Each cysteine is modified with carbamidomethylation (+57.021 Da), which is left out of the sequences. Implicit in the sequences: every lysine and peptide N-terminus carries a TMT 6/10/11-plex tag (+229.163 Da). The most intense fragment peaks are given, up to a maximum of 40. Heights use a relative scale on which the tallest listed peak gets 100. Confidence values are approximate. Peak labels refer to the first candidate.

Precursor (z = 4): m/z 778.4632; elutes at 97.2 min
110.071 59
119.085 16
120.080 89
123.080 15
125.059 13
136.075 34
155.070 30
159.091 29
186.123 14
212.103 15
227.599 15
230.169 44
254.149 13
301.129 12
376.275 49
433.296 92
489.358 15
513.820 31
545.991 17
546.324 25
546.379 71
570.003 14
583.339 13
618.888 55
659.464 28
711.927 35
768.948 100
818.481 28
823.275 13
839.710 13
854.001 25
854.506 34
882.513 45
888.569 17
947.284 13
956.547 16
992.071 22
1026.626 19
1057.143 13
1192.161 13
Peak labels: 768.95 [b11^2+] | 433.30 [y2] | 120.08 [imm. F] | 546.38 [y3] | 618.89 [b9^2+] | 376.28 [y1] | 882.51 [b14^2+] | 230.17 [intact tag] | 711.93 [b10^2+] | 854.51 [b13^2+ isotope] | 513.82 [b7^2+] | 159.09 [imm. W] | 659.46 [y4] | 818.48 [b12^2+] | 854.00 [b13^2+] | 1026.63 [b7] | 888.57 [y7] | 301.13 [int. WN]
Possible sequences: {"VRPTVLMPLWNVAGFALGAGTALLGK": 0.90}
PTMs: only the fixed ones | Molecular formula: C140[13C]8H242N34[15N]2O34S | Error: -0.2 ppm | Backbone bonds with an ion: 12 of 25 | Protein: NADPH-dependent 3-demethoxyubiquinone 3-hydroxylase, mitochondrial (Coq7, P97478) | Residues: 106-131 | Organism: Mus musculus | Residues the ladder does not order: V1-M7, P8-L9, F15-A19, G20-A22

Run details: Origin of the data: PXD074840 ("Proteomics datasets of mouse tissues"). The sample was taken from Mus musculus. Recorded for this sample: strain: C57BL/6N; sex: male and female mixed in TMT set. The peptides result from digestion with trypsin. Mass spectrometer Orbitrap Exploris 240, fragmentation HCD.